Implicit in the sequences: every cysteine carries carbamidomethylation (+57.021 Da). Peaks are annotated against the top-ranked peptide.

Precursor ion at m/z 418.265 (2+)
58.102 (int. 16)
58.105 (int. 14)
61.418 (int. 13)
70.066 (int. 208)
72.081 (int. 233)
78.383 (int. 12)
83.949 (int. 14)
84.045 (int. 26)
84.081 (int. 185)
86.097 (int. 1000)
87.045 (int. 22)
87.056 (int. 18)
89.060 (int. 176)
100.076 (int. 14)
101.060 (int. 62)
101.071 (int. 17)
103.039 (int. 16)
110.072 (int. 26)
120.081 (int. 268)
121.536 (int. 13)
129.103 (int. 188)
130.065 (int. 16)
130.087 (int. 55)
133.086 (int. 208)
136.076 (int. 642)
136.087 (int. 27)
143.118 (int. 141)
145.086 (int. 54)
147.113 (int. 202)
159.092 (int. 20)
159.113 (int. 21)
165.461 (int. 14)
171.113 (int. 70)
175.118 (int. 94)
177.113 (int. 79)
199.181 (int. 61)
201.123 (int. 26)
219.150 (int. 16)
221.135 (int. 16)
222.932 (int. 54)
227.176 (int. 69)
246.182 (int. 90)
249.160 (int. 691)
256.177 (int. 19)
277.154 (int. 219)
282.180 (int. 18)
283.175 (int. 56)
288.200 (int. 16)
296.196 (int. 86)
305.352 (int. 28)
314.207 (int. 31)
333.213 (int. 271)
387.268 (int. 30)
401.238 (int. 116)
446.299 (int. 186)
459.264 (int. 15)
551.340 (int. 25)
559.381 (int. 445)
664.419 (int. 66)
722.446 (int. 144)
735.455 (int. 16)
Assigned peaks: 147.113 y1 +K, 246.182 y2 +V, 333.213 y3 +S, 446.299 y4 +I, 559.381 y5 +I, 722.446 y6 +Y, 277.154 b2 +LY, 129.103 y1-H2O, 130.087 y1-NH3, 249.160 a2, 199.181 internal II-CO, 201.123 internal IS, 227.176 internal II, 296.196 internal IIS-H2O, 314.207 internal IIS, 72.081 imm. V, 84.081 imm. K-NH3, 86.097 imm. L/I, 136.076 imm. Y
First choice: LYIISVK
Confidence: strong
PTMs: none | Theoretical neutral mass: 834.5215 Da | Cleavages seen: 6 of 6 | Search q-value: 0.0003 | Taxon: Verticillium dahliae | Observed mass: 834.515 Da | Residues the ladder does not order: none

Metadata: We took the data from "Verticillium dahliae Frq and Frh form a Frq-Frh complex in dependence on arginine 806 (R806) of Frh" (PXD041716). The sample was obtained from Verticillium dahliae JR2. Conditions of this sample: strain: JR2; material: mycelium; medium: simulated xylem medium; time: 2 days; extract: GFP pull-down eluate. Digestion protease: trypsin. Instrument for these spectra: Q Exactive HF. Note that fragments of known charge are reported as if singly charged.